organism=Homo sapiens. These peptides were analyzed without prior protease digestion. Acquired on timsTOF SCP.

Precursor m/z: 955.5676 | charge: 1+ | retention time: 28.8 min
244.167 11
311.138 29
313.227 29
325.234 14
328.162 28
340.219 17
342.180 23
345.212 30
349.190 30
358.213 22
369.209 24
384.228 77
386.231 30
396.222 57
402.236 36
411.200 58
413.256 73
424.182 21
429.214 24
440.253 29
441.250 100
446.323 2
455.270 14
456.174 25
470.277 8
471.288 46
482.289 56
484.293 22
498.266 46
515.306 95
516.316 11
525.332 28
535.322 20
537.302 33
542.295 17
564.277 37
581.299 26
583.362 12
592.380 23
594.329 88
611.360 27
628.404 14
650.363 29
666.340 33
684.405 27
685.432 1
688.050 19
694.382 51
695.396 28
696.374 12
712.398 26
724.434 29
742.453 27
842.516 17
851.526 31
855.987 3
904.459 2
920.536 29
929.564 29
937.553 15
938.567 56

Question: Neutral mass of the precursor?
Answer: With 1.00728 as the proton mass, (m/z − 1.00728) × 1 = 954.560 Da.

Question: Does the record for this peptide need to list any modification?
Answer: No modification to report.

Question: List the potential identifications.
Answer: NVGGLIGTPK
Probability correct: 99%

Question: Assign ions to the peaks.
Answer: y2 at 244.167, y3 at 345.212, y4 at 402.236, y5 at 515.306, y6 at 628.404, y7 at 685.432, y8 at 742.453, b4 at 328.162, b5 at 441.250, b7 at 611.360, b8 at 712.398, y4-H2O at 384.228, y8-H2O at 724.434, b6-NH3 at 537.302, b7-NH3 at 594.329, b8-H2O at 694.382, b8-NH3 at 695.396, a5 at 413.256, a7 at 583.362, a8 at 684.405, parent-H2O at 937.553, parent-NH3 at 938.567, internal-IGTP at 369.209, y5 13C at 516.316

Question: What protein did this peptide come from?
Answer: Protein phosphatase EYA2 (EYA2, O00167), residues 397 to 406.

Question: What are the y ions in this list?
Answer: y2, y3, y4, y5, y6, y7 and y8.

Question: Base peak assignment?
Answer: For m/z 441.250, the assignment is b5: the first 5 residues (NVGGL), charge 1+.